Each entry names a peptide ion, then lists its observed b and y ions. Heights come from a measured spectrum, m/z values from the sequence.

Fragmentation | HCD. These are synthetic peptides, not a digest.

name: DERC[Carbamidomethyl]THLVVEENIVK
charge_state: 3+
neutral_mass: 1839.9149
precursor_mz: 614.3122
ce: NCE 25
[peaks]
(147.11, 21) [y_1]
(245.08, 2) [b_2]
(246.18, 13) [y_2]
(359.27, 1) [y_3]
(400.16, 76) [b_6^2]
(415.73, 3) [y_7^2]
(456.70, 100) [b_7^2]
(473.31, 6) [y_4]
(506.24, 71) [b_8^2]
(521.81, 3) [y_9^2]
(555.77, 22) [b_9^2]
(590.34, 4) [y_10^2]
(602.35, 7) [y_5]
(620.29, 16) [b_10^2]
(662.26, 5) [b_5]
(684.81, 17) [b_11^2]
(731.39, 21) [y_6]
(741.84, 63) [b_12^2]
(798.38, 32) [b_13^2]
(799.32, 19) [b_6]
(830.46, 49) [y_7]
(847.91, 8) [b_14^2]
(912.40, 3) [b_7]
(929.53, 42) [y_8]
(1011.47, 3) [b_8]
(1042.61, 11) [y_9]
//

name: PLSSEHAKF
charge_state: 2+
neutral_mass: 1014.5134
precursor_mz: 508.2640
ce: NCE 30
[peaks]
(166.09, 83) [y_1]
(211.14, 50) [b_2]
(294.18, 23) [y_2]
(298.18, 10) [b_3]
(326.16, 8) [b_6^2]
(365.22, 11) [y_3]
(425.72, 38) [b_8^2]
(459.74, 6) [y_8^2]
(514.25, 8) [b_5]
(651.31, 13) [b_6]
(718.35, 8) [y_6]
(722.35, 15) [b_7]
(805.38, 100) [y_7]
(918.47, 38) [y_8]
//

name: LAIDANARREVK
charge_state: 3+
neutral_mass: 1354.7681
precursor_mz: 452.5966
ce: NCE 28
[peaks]
(185.13, 15) [b_2]
(472.28, 12) [y_8^2]
(529.79, 23) [y_9^2]
(586.33, 100) [y_10^2]
(621.85, 75) [y_11^2]
//

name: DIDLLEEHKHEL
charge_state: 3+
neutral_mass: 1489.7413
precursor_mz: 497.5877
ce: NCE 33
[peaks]
(132.10, 11) [y_1]
(229.12, 95) [b_2]
(344.15, 16) [b_3]
(398.20, 32) [y_3]
(461.22, 21) [y_7^2]
(517.77, 53) [y_8^2]
(526.30, 11) [y_4]
(574.31, 26) [y_9^2]
(631.82, 100) [y_10^2]
(663.36, 11) [y_5]
(792.40, 11) [y_6]
(921.44, 16) [y_7]
(1034.53, 5) [y_8]
//

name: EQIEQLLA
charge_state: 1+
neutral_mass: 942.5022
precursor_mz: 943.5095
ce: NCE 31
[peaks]
(203.14, 5) [y_2]
(258.11, 80) [b_2]
(371.19, 100) [b_3]
(500.24, 15) [b_4]
(628.29, 23) [b_5]
(741.38, 28) [b_6]
(854.46, 4) [b_7]
//

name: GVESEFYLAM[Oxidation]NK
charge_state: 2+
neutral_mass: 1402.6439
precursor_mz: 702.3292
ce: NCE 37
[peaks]
(147.11, 11) [y_1]
(157.10, 100) [b_2]
(261.16, 54) [y_2]
(286.14, 16) [b_3]
(373.17, 6) [b_4]
(408.19, 62) [y_3]
(479.23, 83) [y_4]
(502.21, 2) [b_5]
(592.31, 48) [y_5]
(755.38, 33) [y_6]
(902.44, 19) [y_7]
(1031.49, 5) [y_8]
(1118.52, 7) [y_9]
(1247.56, 2) [y_10]
//

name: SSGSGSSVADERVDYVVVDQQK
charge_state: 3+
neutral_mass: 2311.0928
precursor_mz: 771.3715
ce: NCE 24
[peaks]
(147.11, 5) [y_1]
(175.07, 36) [b_2]
(232.09, 8) [b_3]
(275.17, 4) [y_2]
(319.12, 19) [b_4]
(358.70, 1) [y_6^2]
(376.15, 6) [b_5]
(403.23, 7) [y_3]
(408.23, 2) [y_7^2]
(463.18, 6) [b_6]
(518.26, 10) [y_4]
(550.21, 3) [b_7]
(560.75, 2) [b_12^2]
(610.28, 2) [b_13^2]
(617.33, 21) [y_5]
(649.28, 2) [b_8]
(667.79, 7) [b_14^2]
(674.86, 6) [y_11^2]
(716.39, 31) [y_6]
(720.32, 2) [b_9]
(739.39, 40) [y_12^2]
(749.33, 8) [b_15^2]
(796.90, 27) [y_13^2]
(798.86, 9) [b_16^2]
(815.46, 12) [y_7]
(832.42, 87) [y_14^2]
(835.34, 4) [b_10]
(848.39, 4) [b_17^2]
(881.95, 42) [y_15^2]
(897.93, 2) [b_18^2]
(925.47, 69) [y_16^2]
(955.44, 2) [b_19^2]
(968.98, 48) [y_17^2]
(978.53, 10) [y_8]
(997.49, 100) [y_18^2]
(1041.01, 39) [y_19^2]
(1069.52, 88) [y_20^2]
(1093.55, 6) [y_9]
(1113.04, 5) [y_21^2]
(1192.62, 1) [y_10]
(1477.76, 1) [y_12]
//

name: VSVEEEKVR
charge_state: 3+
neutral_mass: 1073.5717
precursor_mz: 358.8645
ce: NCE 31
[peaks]
(175.12, 30) [y_1]
(187.11, 52) [b_2]
(266.17, 2) [y_4^2]
(274.19, 16) [y_2]
(330.69, 4) [y_5^2]
(395.21, 32) [y_6^2]
(402.28, 22) [y_3]
(444.74, 26) [y_7^2]
(488.26, 38) [y_8^2]
(531.32, 30) [y_4]
(660.37, 50) [y_5]
(789.41, 100) [y_6]
//

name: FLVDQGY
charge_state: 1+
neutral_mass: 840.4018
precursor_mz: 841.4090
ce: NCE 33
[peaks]
(182.08, 20) [y_1]
(239.10, 8) [y_2]
(261.16, 100) [b_2]
(360.23, 13) [b_3]
(367.16, 12) [y_3]
(475.26, 16) [b_4]
(482.19, 8) [y_4]
(581.26, 3) [y_5]
(603.31, 3) [b_5]
(660.34, 3) [b_6]
//

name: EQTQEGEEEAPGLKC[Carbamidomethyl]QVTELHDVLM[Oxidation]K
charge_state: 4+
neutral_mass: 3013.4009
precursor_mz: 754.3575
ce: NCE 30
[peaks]
(147.11, 12) [y_1]
(258.11, 44) [b_2]
(294.15, 13) [y_2]
(359.16, 22) [b_3]
(379.70, 11) [y_6^2]
(407.23, 11) [y_3]
(436.24, 7) [y_7^2]
(487.21, 1) [b_4]
(506.30, 12) [y_4]
(551.28, 7) [y_9^2]
(600.82, 2) [y_10^2]
(616.26, 4) [b_5]
(621.33, 15) [y_5]
(628.66, 36) [y_16^3]
(652.34, 18) [y_17^3]
(695.36, 11) [y_18^3]
(738.37, 22) [y_19^3]
(744.86, 11) [y_12^2]
(758.39, 27) [y_6]
(781.38, 7) [y_20^3]
(800.39, 59) [y_21^3]
(802.32, 2) [b_7]
(808.91, 11) [y_13^2]
(843.41, 35) [y_22^3]
(871.47, 11) [y_7]
(886.09, 4) [y_23^3]
(893.96, 9) [y_15^2]
(919.77, 14) [y_24^3]
(942.49, 100) [y_16^2]
(978.01, 25) [y_17^2]
(1000.51, 8) [y_8]
(1042.53, 13) [y_18^2]
(1101.56, 16) [y_9]
(1107.05, 13) [y_19^2]
(1200.08, 8) [y_21^2]
(1264.60, 11) [y_22^2]
//

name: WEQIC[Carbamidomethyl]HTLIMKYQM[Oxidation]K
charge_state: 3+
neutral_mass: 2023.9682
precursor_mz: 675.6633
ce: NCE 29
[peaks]
(147.11, 21) [y_1]
(294.15, 18) [y_2]
(316.13, 67) [b_2]
(357.19, 6) [y_5^2]
(422.21, 12) [y_3]
(422.71, 21) [y_6^2]
(444.19, 24) [b_3]
(478.21, 15) [b_7^2]
(479.25, 12) [y_7^2]
(534.75, 3) [b_8^2]
(585.27, 39) [y_4]
(654.84, 12) [y_10^2]
(713.37, 27) [y_5]
(734.86, 55) [y_11^2]
(791.40, 55) [y_12^2]
(844.41, 73) [y_6]
(854.36, 3) [b_6]
(855.43, 100) [y_13^2]
(919.95, 82) [y_14^2]
(939.94, 15) [b_14^2]
(957.49, 36) [y_7]
(1068.49, 6) [b_8]
(1070.57, 15) [y_8]
(1171.62, 15) [y_9]
(1181.58, 9) [b_9]
(1308.68, 6) [y_10]
//